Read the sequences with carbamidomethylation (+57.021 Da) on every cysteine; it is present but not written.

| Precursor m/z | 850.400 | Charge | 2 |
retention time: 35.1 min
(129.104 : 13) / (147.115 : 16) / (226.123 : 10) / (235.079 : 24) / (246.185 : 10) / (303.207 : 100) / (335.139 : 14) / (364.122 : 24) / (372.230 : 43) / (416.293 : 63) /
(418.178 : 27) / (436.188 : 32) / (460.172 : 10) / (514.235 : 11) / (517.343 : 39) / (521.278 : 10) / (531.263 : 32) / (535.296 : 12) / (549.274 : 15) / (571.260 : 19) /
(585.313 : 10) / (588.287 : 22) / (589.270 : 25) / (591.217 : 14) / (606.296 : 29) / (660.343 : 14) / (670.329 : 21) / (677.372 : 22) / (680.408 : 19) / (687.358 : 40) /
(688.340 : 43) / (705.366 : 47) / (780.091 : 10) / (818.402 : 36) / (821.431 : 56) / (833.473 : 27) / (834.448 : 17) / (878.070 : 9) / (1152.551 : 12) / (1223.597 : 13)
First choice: M(+15.99)SELADQMDKYPQK (90%)
Modified residues: oxidation on M1
Molecular formula: C71H114N18O26S2
Calculated monoisotopic mass: 1698.7593 Da
Intensity explained: 19%
Protein match: Phosphoglucosamine mutase (glmM, A0A1D2JTH2)
Species: Brochothrix thermosphacta
Neutral mass: 1698.785 Da
Order not shown by the fragments: M1-S2, D6-K10, P12-Q13
Matched peaks:
| m/z | ion |
|---|---|
| 147.115 | y1 |
| 372.230 | y3 |
| 535.296 | y4 |
| 1152.551 | y9 |
| 1223.597 | y10 |
| 235.079 | b2 |
| 364.122 | b3 |
| 129.104 | y1-H2O |
| 818.402 | precursor-CH4SO(2+) |

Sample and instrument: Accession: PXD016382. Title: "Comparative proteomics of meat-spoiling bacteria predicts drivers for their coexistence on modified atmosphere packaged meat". Conditions of this sample: material: bacterial cells; medium: meat simulation medium; time: exponential growth phase. Cleaved with trypsin. How were the spectra acquired? On Q Exactive HF-X, using HCD.